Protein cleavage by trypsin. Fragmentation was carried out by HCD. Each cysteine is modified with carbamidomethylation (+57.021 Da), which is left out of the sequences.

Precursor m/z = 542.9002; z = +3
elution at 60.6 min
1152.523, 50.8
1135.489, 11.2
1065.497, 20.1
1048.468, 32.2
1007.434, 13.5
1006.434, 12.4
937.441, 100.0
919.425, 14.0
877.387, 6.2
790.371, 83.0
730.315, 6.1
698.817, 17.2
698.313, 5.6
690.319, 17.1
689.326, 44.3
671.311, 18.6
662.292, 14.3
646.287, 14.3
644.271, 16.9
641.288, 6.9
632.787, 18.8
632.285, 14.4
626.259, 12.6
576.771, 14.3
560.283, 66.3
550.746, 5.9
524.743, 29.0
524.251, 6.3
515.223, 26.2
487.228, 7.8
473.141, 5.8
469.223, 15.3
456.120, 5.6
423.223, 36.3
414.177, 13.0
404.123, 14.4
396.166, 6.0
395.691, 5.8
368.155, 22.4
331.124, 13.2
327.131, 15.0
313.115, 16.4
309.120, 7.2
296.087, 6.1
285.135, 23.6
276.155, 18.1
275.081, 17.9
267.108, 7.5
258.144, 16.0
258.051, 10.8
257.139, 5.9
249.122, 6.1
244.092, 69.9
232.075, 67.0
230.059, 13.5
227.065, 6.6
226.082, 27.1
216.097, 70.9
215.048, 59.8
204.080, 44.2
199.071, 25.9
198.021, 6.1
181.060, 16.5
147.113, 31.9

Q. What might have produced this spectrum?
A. ACNESQFTEHFEK
Match confidence: 99%

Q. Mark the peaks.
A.
  147.113 y1
  204.080 a2
  216.097 internal SQ
  226.082 internal NE-18
  232.075 b2
  244.092 internal NE
  249.122 internal FT
  257.139 internal HF-28
  258.144 y2-18
  267.108 internal EH
  275.081 internal CN
  276.155 y2
  285.135 internal HF
  313.115 internal NES-18
  331.124 internal NES
  368.155 internal TEH
  395.691 y6^2
  396.166 internal EHF-18
  404.123 internal CNE
  414.177 internal EHF
  423.223 y3
  469.223 y7^2
  515.223 internal FTEH
  524.251 y8-18^2
  524.743 y8-17^2
  560.283 y4
  576.771 y9^2
  632.285 y10-18^2
  632.787 y10-18^2 isotope
  641.288 y10^2
  671.311 y5-18
  689.326 y5
  698.313 y11^2
  790.371 y6
  919.425 y7-18
  937.441 y7
  1048.468 y8-17
  1065.497 y8
  1152.523 y9

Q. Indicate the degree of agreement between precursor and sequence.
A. Error in ppm: +0.5 (calculated m/z 542.9000).

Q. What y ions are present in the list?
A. y1, y2, y3, y4, y5, y6, y7, y8, y9, y10 and y11.